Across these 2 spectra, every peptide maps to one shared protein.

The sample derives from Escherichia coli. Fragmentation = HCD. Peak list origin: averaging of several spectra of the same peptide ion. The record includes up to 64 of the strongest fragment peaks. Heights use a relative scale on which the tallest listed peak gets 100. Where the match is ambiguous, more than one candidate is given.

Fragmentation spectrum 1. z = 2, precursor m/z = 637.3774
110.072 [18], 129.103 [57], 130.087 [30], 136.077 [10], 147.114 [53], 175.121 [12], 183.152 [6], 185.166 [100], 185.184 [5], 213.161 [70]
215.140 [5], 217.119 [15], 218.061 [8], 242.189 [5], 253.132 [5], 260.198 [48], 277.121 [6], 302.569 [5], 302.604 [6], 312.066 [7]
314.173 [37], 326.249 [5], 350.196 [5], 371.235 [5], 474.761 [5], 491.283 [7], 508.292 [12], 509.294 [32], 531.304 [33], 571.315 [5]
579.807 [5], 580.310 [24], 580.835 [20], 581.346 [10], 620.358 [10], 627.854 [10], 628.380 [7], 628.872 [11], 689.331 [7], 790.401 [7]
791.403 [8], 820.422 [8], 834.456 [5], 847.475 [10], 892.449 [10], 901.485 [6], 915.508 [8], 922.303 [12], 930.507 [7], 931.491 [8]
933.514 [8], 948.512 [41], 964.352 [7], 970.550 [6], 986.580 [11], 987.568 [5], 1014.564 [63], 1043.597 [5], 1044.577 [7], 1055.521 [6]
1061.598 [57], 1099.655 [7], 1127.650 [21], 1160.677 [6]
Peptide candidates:
1) LVITSRNTELK (high)
Ions assigned:
147.114  y1
260.198  y2
847.475  y7
948.512  y8
474.761  y8(2+)
1061.598  y9
531.304  y9(2+)
1160.677  y10
580.835  y10(2+)
213.161  b2
326.249  b3
1014.564  b9
1127.650  b10
129.103  y1-H2O
130.087  y1-NH3
242.189  y2-H2O
371.235  y3-H2O
930.507  y8-H2O
931.491  y8-NH3
1043.597  y9-H2O
1044.577  y9-NH3
185.166  a2
986.580  a9
1099.655  a10
628.380  p-H2O(2+)
628.872  p-NH3(2+)
215.140  int. IT
581.346  y10(2+) isotope
987.568  a9 isotope

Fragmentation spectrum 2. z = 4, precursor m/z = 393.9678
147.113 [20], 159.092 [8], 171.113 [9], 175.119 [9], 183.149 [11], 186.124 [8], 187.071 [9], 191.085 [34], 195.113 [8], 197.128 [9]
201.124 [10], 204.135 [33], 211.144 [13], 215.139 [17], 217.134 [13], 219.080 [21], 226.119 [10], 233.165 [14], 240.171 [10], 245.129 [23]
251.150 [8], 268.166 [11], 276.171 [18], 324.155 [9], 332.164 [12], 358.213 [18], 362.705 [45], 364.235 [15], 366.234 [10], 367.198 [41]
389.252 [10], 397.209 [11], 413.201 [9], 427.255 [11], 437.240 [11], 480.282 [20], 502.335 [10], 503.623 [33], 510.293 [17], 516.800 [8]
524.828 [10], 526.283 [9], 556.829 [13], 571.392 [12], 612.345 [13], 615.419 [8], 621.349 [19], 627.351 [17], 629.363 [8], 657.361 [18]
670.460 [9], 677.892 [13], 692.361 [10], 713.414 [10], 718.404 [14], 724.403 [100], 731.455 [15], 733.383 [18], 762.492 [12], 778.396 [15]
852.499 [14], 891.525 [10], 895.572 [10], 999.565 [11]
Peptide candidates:
1) M(ox)ALELFKPFIYGK (high)
Ions assigned:
147.113  y1
204.135  y2
367.198  y3
480.282  y4
627.351  y5
724.403  y6
362.705  y6(2+)
852.499  y7
999.565  y8
556.829  y9(2+)
621.349  y10(2+)
677.892  y11(2+)
713.414  y12(2+)
219.080  b2
332.164  b3
186.124  y2-H2O
612.345  y10-H2O(2+)
268.166  b3-CH4SO
397.209  b4-CH4SO
510.293  b5-CH4SO
657.361  b6-CH4SO
191.085  a2
217.134  int. PF-CO
245.129  int. PF
276.171  int. FK
358.213  int. PFI
389.252  int. LFK
427.255  int. ALEL

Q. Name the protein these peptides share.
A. DNA-directed RNA polymerase subunit beta' (rpoC, P0A8T7).

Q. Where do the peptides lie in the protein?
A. MALELFKPFIYGK (372-384), LVITSRNTELK (973-983).

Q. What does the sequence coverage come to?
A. Together they cover 24 out of 1407 residues (2%).